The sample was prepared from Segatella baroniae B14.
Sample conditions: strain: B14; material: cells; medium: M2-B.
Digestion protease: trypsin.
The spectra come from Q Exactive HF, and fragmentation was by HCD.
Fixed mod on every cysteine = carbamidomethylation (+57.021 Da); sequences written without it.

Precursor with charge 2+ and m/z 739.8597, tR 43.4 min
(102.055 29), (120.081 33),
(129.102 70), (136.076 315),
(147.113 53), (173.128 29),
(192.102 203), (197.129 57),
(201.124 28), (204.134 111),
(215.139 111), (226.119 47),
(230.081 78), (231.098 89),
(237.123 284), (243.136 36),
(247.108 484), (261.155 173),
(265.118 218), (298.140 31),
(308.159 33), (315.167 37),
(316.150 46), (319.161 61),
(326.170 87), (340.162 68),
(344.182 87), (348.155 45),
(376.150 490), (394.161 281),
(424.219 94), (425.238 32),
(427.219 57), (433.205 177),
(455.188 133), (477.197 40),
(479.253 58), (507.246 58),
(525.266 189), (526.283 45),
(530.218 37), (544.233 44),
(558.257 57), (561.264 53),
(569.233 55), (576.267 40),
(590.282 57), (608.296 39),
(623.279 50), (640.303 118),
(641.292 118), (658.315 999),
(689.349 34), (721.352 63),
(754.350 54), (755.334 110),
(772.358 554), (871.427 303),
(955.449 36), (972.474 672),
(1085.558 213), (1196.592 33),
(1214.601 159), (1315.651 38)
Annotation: 147.113 -> y1+ +K | 204.134 -> y2+ +G | 319.161 -> y3+ +D | 433.205 -> y4+ +N | 561.264 -> y5+ +Q | 658.315 -> y6+ +P | 772.358 -> y7+ +N | 871.427 -> y8+ +V | 972.474 -> y9+ +T | 1085.558 -> y10+ +I | 1214.601 -> y11+ +E | 1315.651 -> y12+ +T | 265.118 -> b2+ +YT | 394.161 -> b3+ +E | 507.246 -> b4+ +I | 608.296 -> b5+ +T | 129.102 -> y1-H2O+ | 544.233 -> y5-NH3+ | 640.303 -> y6-H2O+ | 641.292 -> y6-NH3+ | 754.350 -> y7-H2O+ | 755.334 -> y7-NH3+ | 955.449 -> y9-NH3+ | 1196.592 -> y11-H2O+ | 247.108 -> b2-H2O+ | 376.150 -> b3-H2O+ | 590.282 -> b5-H2O+ | 689.349 -> b6-H2O+ | 237.123 -> a2+ | 479.253 -> a4+ | 173.128 -> int TV-CO | 197.129 -> int IT-H2O | 201.124 -> int TV | 215.139 -> int IT | 226.119 -> int PQ | 231.098 -> int TE | 243.136 -> int EI | 315.167 -> int TVN | 326.170 -> int TEI-H2O | 340.162 -> int NPQ | 344.182 -> int TEI | 455.188 -> int PQND | 102.055 -> imm. E | 136.076 -> imm. Y
Best candidate: YTEITVNPQNDGK
Conf.: 99%
Alternatives: -
PTMs: none | Matched intensity: 84% | Source protein: Multidrug resistance protein, AcrA/AcrE family (mtrC, D8DVS2) | Residues: 325-337 | Protein's organism: Segatella baroniae | Precursor neutral mass: 1477.705 Da | Order taken from the database: none